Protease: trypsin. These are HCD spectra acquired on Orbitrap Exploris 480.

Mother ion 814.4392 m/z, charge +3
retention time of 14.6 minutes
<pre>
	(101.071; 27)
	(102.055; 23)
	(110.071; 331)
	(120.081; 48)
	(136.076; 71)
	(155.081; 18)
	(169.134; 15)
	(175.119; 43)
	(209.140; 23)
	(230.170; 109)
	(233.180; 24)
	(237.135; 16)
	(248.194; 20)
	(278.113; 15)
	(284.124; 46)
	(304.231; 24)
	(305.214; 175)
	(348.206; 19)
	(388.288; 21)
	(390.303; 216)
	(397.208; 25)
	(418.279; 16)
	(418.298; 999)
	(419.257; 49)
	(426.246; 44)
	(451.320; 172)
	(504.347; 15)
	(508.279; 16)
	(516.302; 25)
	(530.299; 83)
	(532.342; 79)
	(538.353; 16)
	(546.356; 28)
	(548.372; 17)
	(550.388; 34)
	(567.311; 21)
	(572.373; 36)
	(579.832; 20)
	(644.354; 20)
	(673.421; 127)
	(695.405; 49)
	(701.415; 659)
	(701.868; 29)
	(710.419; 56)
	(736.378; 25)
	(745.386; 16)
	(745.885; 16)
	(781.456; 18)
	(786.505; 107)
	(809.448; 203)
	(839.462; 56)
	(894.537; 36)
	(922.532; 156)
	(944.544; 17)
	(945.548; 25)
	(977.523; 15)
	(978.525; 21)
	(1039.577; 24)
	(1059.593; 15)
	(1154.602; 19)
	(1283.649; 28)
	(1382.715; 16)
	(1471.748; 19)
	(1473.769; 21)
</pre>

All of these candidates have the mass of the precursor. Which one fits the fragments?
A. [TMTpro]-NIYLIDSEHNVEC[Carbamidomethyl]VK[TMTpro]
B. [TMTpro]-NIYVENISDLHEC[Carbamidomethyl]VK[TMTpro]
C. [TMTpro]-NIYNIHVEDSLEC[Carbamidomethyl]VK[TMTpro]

Candidate C. The matched b and y ions number 7 for A, 7 for B and 19 for C.

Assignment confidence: 0.99
Fragment assignments: 451.320 (y1), 550.388 (y2), 710.419 (y3), 839.462 (y4), 1039.577 (y6), 1154.602 (y7), 1283.649 (y8), 1382.715 (y9), 419.257 (b1), 532.342 (b2), 695.405 (b3), 809.448 (b4), 922.532 (b5), 1059.593 (b6), 530.299 (b6 2+), 579.832 (b7 2+), 644.354 (b8 2+), 701.868 (b9 2+), 745.386 (b10 2+), 1471.748 (b10-H2O), 736.378 (b10-H2O 2+), 504.347 (a2), 781.456 (a4), 894.537 (a5), 102.055 (imm. E), 110.071 (imm. H), 136.076 (imm. Y), 305.214 (intact tag), 745.885 (b10 2+ isotope)